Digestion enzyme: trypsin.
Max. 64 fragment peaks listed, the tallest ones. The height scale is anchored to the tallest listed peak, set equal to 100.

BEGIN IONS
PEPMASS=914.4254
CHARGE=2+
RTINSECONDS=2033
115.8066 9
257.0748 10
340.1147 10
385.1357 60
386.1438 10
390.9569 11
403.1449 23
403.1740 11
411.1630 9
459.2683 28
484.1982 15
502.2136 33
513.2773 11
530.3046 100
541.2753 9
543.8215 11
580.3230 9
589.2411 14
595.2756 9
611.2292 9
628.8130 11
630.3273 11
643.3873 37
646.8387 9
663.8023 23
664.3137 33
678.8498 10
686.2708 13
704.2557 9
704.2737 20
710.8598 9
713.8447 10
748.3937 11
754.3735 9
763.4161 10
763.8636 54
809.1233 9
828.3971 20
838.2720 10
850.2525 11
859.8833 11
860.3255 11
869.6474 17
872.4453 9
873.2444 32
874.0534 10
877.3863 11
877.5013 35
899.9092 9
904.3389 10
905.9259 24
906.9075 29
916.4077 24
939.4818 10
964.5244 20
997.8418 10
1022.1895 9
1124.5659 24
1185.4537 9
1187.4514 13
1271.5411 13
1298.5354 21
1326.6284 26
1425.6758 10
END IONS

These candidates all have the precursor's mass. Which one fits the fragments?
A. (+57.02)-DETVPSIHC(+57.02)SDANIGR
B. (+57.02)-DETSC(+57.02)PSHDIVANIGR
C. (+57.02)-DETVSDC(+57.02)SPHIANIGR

(+57.02)-DETVSDC(+57.02)SPHIANIGR (C). Matched b and y ions: 10 for A, 7 for B and 16 for C.

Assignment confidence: high
Ions assigned: 385.14 (b3-H2O), 403.14 (b3), 459.27 (y4), 484.20 (b4-H2O), 502.21 (b4), 513.28 (y5-NH3), 530.30 (y5), 589.24 (b5), 643.39 (y6), 686.27 (b6-H2O), 704.27 (b6), 763.42 (y7-NH3), 763.86 (y14^2), 828.40 (y15^2), 877.50 (y8), 964.52 (y9), 1124.57 (y10), 1185.45 (b10), 1298.54 (b11), 1326.63 (y12), 1425.68 (y13)